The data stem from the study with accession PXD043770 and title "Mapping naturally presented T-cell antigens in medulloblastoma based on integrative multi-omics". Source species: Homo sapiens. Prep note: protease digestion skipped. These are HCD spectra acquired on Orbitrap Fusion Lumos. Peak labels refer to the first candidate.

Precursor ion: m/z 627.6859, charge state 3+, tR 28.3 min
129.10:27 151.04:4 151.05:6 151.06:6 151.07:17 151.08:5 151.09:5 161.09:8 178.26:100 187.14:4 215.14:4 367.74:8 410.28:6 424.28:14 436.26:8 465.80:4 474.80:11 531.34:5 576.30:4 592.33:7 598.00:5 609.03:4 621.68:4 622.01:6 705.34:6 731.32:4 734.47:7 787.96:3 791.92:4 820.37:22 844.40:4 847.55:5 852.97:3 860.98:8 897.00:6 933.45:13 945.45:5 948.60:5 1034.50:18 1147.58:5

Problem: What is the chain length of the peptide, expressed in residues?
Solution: It contains 18 residues.

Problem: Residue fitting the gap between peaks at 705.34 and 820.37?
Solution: With a residue mass of 115.03, aspartate (D) matches the gap of 115.03.

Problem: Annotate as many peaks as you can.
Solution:
ion	m/z
y2	161.09
y6	576.30
y7	705.34
y8	820.37
y9	933.45
y10	1034.50
y11	1147.58
y15(2+)	791.92
b4	436.26
b7	734.47
b7(2+)	367.74
b8	847.55
b8(2+)	424.28
b9	948.60
b9(2+)	474.80
b10(2+)	531.34
b16(2+)	860.98
b9-H2O(2+)	465.80
prec-H2O(3+)	621.68
prec-NH3(3+)	622.01
internal-LT-CO	187.14
internal-LT	215.14

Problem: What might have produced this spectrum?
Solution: KAVHKAVLTIDEKGTEAA (0.99)

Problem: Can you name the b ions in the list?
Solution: b4, b7, b8, b9, b10 and b16.

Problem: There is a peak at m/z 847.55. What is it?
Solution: m/z 847.55 is b8: the first 8 residues (KAVHKAVL), charge 1+.

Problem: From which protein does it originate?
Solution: Alpha-1-antitrypsin (SERPINA1, P01009), residues 355 to 372.

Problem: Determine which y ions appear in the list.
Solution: y2, y6, y7, y8, y9, y10, y11 and y15.